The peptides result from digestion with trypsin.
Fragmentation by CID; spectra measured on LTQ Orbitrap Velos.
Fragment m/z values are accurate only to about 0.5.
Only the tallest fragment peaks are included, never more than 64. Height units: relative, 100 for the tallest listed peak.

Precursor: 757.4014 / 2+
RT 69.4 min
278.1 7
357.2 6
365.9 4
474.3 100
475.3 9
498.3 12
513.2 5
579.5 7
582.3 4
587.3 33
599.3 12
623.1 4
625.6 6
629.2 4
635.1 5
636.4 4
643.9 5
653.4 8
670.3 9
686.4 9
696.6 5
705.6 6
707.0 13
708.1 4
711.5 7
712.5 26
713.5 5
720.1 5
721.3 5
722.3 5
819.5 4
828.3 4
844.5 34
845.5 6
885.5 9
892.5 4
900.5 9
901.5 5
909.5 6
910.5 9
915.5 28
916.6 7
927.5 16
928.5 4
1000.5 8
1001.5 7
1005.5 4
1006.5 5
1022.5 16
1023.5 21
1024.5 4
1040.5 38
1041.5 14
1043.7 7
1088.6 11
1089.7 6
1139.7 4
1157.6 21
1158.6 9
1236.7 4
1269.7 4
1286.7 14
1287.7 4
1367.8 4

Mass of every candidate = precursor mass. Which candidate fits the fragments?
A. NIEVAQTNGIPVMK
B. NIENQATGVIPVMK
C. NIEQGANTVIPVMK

Candidate B.

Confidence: 0.90
Ions assigned: 278.1 y2 | 357.2 b3 | 474.3 y4 | 475.3 y4 iso1 | 579.5 y11++ | 582.3 b5-NH3 | 587.3 y5 | 599.3 b5 | 643.9 y12++ | 653.4 b6-NH3 | 670.3 b6 | 686.4 y6 | 828.3 b8 | 844.5 y8 | 845.5 y8 iso1 | 909.5 b9-H2O | 910.5 b9-NH3 | 915.5 y9 | 916.6 y9 iso1 | 927.5 b9 | 928.5 b9 iso1 | 1022.5 b10-H2O | 1023.5 b10-NH3 | 1024.5 b10-NH3 iso1 | 1040.5 b10 | 1041.5 b10 iso1 | 1043.7 y10 | 1139.7 y11-H2O | 1157.6 y11 | 1158.6 y11 iso1 | 1236.7 b12 | 1269.7 y12-NH3 | 1286.7 y12 | 1287.7 y12 iso1 | 1367.8 b13